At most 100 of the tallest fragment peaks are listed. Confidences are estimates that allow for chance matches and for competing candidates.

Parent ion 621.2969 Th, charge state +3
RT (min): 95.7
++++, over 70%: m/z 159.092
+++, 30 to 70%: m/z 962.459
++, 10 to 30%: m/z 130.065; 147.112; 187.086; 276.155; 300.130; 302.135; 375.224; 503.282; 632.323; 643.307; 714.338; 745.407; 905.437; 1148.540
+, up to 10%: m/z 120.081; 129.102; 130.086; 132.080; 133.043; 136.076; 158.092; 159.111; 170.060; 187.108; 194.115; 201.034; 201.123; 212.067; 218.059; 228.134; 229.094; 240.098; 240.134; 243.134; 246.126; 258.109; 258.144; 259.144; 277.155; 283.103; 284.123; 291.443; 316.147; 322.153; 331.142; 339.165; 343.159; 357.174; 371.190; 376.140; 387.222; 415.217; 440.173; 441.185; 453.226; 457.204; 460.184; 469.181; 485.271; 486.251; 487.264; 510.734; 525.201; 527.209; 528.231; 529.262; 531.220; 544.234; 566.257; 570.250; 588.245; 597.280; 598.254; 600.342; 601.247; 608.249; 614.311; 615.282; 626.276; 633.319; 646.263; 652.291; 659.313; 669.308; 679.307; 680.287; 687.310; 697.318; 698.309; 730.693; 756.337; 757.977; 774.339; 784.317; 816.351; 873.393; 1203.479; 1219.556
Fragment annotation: 147.11 = y1, 276.16 = y2, 375.22 = y3, 503.28 = y4, 632.32 = y5, 745.41 = y6, 905.44 = y7, 453.23 = y7^2, 962.46 = y8, 1148.54 = y9, 187.11 = b2, 302.14 = b3, 415.22 = b4, 529.26 = b5, 643.31 = b6, 714.34 = b7, 129.10 = y1-H2O, 130.09 = y1-NH3, 258.14 = y2-H2O, 485.27 = y4-H2O, 486.25 = y4-NH3, 614.31 = y5-H2O, 566.26 = y9-NH3^2, 873.39 = y15-NH3^2, 284.12 = b3-H2O, 626.28 = b6-NH3, 697.32 = b7-NH3, 159.11 = a2, 387.22 = a4, 218.06 = int GC[+57.0215], 228.13 = int IN, 229.09 = int NN, 240.10 = int EQ-H2O, 243.13 = int LE, 258.11 = int EQ, 300.13 = int NNA, 316.15 = int SDI, 331.14 = int GC[+57.0215]L, 339.17 = int EQV-H2O, 343.16 = int DIN, 357.17 = int EQV, 371.19 = int LEQ, 457.20 = int DINN, 460.18 = int GC[+57.0215]LE, 531.22 = int C[+57.0215]LEQ, 133.04 = immonium C(cam), 159.09 = immonium W
Proposed sequence: VSDINNAWGC[+57.0215]LEQVEK - almost certain
PTMs: carbamidomethylation on C10 | Theoretical neutral mass: 1860.8676 Da | Precursor error: +0.7 ppm | Cleavages seen: 14 of 15 | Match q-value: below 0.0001 | From protein: Alpha-actinin-1 (ACTN1, P12814) | Organism: Homo sapiens | Precursor neutral mass: 1860.869 Da | Order not fixed by the main ion series: V1-S2

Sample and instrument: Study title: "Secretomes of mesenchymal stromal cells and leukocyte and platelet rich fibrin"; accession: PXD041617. The material is from Homo sapiens. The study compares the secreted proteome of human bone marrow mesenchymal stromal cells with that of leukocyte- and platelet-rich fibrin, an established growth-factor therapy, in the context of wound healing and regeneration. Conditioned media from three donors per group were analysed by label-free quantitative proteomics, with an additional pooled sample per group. The sample: material: L-PRF conditioned medium; extract: conditioned medium, 3 kDa ultrafiltration. The digestion used trypsin. Peptides were fragmented with HCD and the spectra were recorded on LTQ Orbitrap Elite.